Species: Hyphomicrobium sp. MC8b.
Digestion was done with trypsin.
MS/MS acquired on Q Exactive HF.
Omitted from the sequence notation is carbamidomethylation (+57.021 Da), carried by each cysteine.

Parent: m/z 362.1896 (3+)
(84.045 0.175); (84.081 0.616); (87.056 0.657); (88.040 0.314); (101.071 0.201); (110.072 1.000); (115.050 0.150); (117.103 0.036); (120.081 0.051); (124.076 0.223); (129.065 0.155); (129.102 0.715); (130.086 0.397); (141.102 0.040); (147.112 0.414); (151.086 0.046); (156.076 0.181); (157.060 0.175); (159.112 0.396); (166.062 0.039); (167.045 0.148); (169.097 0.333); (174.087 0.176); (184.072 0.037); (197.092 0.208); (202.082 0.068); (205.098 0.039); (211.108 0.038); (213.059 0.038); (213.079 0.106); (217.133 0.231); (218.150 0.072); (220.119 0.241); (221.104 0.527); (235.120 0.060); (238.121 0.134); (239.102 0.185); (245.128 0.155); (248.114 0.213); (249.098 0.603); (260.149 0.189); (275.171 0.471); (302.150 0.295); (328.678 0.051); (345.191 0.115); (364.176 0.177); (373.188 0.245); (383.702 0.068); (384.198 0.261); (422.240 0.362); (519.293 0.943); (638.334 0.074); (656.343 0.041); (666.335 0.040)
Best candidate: NSVQHPFGAK
Probability correct: 99%
Runners-up: nothing close
PTMs: none; Chemical formula: C48H73N15O14; Theoretical neutral mass: 1083.5461 Da; Source protein: 5,6,7,8-tetrahydromethanopterin hydro-lyase (HYPDE_31273, N0B337); Residues: 160-169; Residues whose order the peaks leave open: N1-S2, V3-Q4
What each peak is:
84.045: Q-NH3 immonium
84.081: K-NH3 immonium
87.056: a1
101.071: Q immonium
110.072: H immonium
120.081: F immonium
129.065: internal GA
129.102: y1-H2O
130.086: y1-NH3
147.112: y1
174.087: a2
184.072: b2-H2O
202.082: b2
205.098: internal FG
217.133: internal PF-CO
218.150: y2
235.120: internal HP
245.128: internal PF
260.149: y5^2+
275.171: y3
302.150: internal PFG
328.678: y6^2+
373.188: internal PFGA
384.198: y7-NH3^2+
422.240: y4
519.293: y5
656.343: y6